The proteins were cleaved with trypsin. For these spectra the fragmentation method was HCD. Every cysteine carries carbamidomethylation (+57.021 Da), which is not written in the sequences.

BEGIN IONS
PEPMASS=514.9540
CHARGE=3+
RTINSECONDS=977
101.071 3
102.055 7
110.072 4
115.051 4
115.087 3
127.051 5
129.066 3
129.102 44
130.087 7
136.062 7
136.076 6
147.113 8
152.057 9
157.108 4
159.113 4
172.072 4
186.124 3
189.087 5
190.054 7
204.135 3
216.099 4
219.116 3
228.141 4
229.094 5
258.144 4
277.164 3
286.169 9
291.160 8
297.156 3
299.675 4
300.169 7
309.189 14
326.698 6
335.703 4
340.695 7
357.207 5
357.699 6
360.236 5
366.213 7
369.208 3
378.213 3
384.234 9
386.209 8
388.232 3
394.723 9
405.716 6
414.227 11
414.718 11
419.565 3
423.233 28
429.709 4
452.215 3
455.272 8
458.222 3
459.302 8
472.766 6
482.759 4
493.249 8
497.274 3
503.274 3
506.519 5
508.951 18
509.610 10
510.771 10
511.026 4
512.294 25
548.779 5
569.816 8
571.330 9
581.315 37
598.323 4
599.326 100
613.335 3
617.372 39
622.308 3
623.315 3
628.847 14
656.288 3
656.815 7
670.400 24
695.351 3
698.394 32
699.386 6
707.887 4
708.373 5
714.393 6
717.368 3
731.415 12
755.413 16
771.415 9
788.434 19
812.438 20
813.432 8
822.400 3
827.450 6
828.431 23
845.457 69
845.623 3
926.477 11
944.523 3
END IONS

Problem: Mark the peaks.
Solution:
m/z 599.326: b6
m/z 845.457: y9
m/z 129.102: y1-H2O
m/z 617.372: y6
m/z 581.315: b6-H2O
m/z 698.394: b7
m/z 423.233: y9^2+
m/z 512.294: b5
m/z 670.400: a7
m/z 828.431: y9-NH3
m/z 812.438: b9
m/z 788.434: y8
m/z 508.951: p-H2O^3+
m/z 755.413: b8
m/z 309.189: y6^2+
m/z 731.415: y7
m/z 414.227: y9-H2O^2+
m/z 926.477: b10
m/z 414.718: y9-NH3^2+
m/z 394.723: y8^2+
m/z 771.415: y8-NH3
m/z 571.330: a6
m/z 384.234: b3
m/z 386.209: y8-NH3^2+
m/z 459.302: y4
m/z 455.272: b4
m/z 147.113: y1
m/z 291.160: b6-H2O^2+
m/z 300.169: b6^2+
m/z 340.695: b7-H2O^2+
m/z 130.087: y1-NH3
m/z 366.213: y7^2+
m/z 472.766: y10^2+
m/z 357.699: y7-NH3^2+
m/z 714.393: y7-NH3
m/z 827.450: y9-H2O
m/z 357.207: y7-H2O^2+
m/z 229.094: int GGN
m/z 360.236: y3
m/z 228.141: b4^2+
m/z 258.144: int TGV
m/z 216.099: int NT
m/z 172.072: int GN
m/z 115.051: int GG
m/z 186.124: y2-H2O
m/z 369.208: b8-H2O^2+
m/z 129.066: int AG
m/z 944.523: y10
m/z 378.213: b8^2+
m/z 204.135: y2
m/z 101.071: immonium Q

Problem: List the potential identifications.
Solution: RQVAGSVGGNTGVRGK (confident)

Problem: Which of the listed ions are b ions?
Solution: b3, b4, b5, b6, b7, b8, b9 and b10.

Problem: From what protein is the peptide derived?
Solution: Transmembrane protein 132A (TMEM132A, Q24JP5), residues 795 to 810.

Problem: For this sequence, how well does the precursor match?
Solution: The m/z calculates to 514.9535, so the error is +1.0 ppm.